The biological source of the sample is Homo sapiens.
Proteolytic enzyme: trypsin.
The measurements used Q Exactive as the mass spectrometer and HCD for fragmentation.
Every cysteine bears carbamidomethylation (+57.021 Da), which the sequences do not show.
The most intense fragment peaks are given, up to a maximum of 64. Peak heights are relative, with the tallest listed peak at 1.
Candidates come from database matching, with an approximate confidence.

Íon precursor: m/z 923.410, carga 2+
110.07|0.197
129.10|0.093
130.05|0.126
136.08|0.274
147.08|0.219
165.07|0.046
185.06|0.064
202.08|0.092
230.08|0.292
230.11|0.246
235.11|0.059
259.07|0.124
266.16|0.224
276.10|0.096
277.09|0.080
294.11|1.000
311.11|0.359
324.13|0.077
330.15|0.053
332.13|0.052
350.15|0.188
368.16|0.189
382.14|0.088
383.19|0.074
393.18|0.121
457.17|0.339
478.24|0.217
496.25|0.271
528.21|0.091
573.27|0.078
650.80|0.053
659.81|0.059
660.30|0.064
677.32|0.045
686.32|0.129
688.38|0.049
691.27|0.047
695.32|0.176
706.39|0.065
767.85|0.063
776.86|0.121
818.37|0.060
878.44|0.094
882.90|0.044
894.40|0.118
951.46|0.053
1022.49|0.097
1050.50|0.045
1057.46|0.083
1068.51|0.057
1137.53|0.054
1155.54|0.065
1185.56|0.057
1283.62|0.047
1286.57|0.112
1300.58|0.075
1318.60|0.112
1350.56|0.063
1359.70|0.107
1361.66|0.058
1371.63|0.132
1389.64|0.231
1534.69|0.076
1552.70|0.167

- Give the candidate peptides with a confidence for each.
  ETHKPLGDW[Trp->Kynurenin]SYAYM[Oxidation]Q
Estimated confidence: 0.90
Other possibilities: none found

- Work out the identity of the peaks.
  110.07 imm(H)
130.05 y1-NH3+
136.08 imm(Y)
147.08 y1+
230.11 y2-CH4SO+
235.11 int(YA)
266.16 int(HK)
276.10 y2-H2O+
277.09 y2-NH3+
294.11 y2+
311.11 int(YM[Oxidation])
350.15 b3-H2O+
368.16 b3+
382.14 int(AYM[Oxidation])
383.19 int(PLGD)
393.18 y3-CH4SO+
457.17 y3+
478.24 b4-H2O+
496.25 b4+
528.21 y4+
573.27 int(PLGDW[Trp->Kynurenin])
650.80 b11-H2O++
659.81 b11++
660.30 b11++ isotope
686.32 b12-H2O++
688.38 b6-H2O+
691.27 y5+
695.32 b12++
706.39 b6+
767.85 b13-H2O++
776.86 b13++
878.44 b8+
1050.50 b9-H2O+
1068.51 b9+
1137.53 b10-H2O+
1155.54 b10+
1286.57 y11-CH4SO+
1318.60 b11+
1350.56 y11+
1371.63 b12-H2O+
1389.64 b12+
1534.69 b13-H2O+
1552.70 b13+

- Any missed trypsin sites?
  No site was missed.

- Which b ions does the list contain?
  b3, b4, b6, b8, b9, b10, b11, b12 and b13.

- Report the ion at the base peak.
  The ion y2+ gives the peak at m/z 294.11; it corresponds to the last 2 residues (MQ), charge 1+.